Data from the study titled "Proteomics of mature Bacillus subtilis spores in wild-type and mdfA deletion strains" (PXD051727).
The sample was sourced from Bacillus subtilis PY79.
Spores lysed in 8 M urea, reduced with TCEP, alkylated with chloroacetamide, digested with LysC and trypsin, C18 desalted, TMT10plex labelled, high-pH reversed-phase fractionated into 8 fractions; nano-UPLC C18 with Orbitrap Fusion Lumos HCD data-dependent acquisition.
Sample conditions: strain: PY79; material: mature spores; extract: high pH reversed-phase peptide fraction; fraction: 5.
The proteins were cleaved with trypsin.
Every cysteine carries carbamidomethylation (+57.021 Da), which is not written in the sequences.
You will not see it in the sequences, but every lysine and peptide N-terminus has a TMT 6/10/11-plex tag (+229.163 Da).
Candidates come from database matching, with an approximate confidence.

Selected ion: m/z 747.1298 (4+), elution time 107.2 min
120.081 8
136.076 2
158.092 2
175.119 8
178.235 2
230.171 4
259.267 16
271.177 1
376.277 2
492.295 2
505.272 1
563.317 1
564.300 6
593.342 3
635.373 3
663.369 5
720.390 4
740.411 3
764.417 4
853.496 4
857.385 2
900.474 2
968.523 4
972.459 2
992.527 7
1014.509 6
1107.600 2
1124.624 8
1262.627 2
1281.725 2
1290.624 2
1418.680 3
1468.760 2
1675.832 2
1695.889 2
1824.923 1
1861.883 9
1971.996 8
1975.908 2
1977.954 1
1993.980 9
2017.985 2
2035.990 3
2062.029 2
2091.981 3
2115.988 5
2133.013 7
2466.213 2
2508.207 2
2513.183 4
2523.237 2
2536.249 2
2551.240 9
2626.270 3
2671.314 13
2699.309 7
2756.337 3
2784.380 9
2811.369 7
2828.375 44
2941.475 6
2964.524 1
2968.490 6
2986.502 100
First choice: GYGGVTIDFEQVSAADRDLFTGFLR plus a sodium ion in place of a proton (+21.982 Da), site not determined (prob. 0.90)
Fragment annotation: y1 (175.119); y4 (492.295); y5 (593.342); y6 (740.411); y7 (853.496); y8 (968.523); y9 (1124.624); y13 (1468.760); y15 (1695.889); y16 (1824.923); y17 (1971.996); y23 (2536.249); y24 (2699.309); b4 (564.300); b5 (663.369); b6 (764.417); b8 (1014.509); b10 (1290.624); b11 (1418.680); b14 (1675.832); b16 (1861.883); b17 (2017.985); b18 (2133.013); b22 (2551.240); b24 (2811.369); y1-NH3 (158.092); y2-NH3 (271.177); y9-NH3 (1107.600); y18-NH3 (2091.981); b18-NH3 (2115.988); a5 (635.373); a10 (1262.627); a22 (2523.237); immonium F (120.081); immonium Y (136.076); whole tag (230.171)